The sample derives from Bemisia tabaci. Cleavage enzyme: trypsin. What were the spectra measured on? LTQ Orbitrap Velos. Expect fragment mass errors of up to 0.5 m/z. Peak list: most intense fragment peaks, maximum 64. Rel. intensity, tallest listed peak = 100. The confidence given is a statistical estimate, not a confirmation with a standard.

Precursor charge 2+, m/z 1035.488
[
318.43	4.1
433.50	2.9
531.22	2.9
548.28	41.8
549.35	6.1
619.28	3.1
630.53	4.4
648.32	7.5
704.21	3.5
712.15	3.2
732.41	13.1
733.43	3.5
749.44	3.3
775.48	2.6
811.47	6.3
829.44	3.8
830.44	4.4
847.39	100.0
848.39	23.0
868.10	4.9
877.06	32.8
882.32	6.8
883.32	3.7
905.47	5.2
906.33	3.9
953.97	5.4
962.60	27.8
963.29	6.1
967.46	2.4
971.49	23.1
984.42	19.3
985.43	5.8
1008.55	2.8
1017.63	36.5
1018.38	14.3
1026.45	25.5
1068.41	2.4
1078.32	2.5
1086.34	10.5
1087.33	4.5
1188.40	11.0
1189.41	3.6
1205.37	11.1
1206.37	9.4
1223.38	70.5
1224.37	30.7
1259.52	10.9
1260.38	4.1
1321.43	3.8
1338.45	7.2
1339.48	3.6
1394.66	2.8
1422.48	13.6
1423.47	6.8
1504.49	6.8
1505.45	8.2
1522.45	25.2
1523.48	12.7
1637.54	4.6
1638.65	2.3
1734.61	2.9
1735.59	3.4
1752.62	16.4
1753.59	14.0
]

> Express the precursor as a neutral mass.
The neutral mass is 2068.961 Da, from (m/z − 1.00728) × 2.

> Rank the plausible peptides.
RIYDAIDHGFAYSQDGNK
Confidence: confident

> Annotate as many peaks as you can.
847.39 is b7 | 1223.38 is y11 | 548.28 is b4 | 877.06 is b15++ | 1224.37 is y11 iso1 | 962.60 is b17++ | 1026.45 is precursor-H2O++ | 1522.45 is y14 | 848.39 is b7 iso1 | 984.42 is b8 | 1752.62 is b15 | 1753.59 is b15 iso1 | 1422.48 is b12 | 732.41 is b6 | 1523.48 is y14 iso1 | 1205.37 is y11-H2O | 1188.40 is b10 | 1259.52 is b11 | 1086.34 is y10 | 1206.37 is y11-H2O iso1 | 1505.45 is y14-NH3 | 648.32 is y6 | 1338.45 is y12 | 1504.49 is y14-H2O | 1423.47 is b12 iso1 | 882.32 is y8 | 549.35 is b4 iso1 | 985.43 is b8 iso1 | 1087.33 is y10 iso1 | 830.44 is b7-NH3 | 1260.38 is b11 iso1 | 1321.43 is y12-NH3 | 829.44 is b7-H2O | 883.32 is y8 iso1 | 1339.48 is y12 iso1 | 1189.41 is b10 iso1 | 704.21 is a6 | 733.43 is b6 iso1 | 619.28 is b5 | 1734.61 is b15-H2O | 531.22 is b4-NH3 | 1394.66 is a12 | 1068.41 is y10-H2O | 967.46 is b8-NH3

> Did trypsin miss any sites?
It contains 1, located after R1.

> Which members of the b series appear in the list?
b4, b5, b6, b7, b8, b10, b11, b12, b15 and b17.

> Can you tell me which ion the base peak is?
The peak at m/z 847.39 is b7: the first 7 residues (RIYDAID), charge 1+.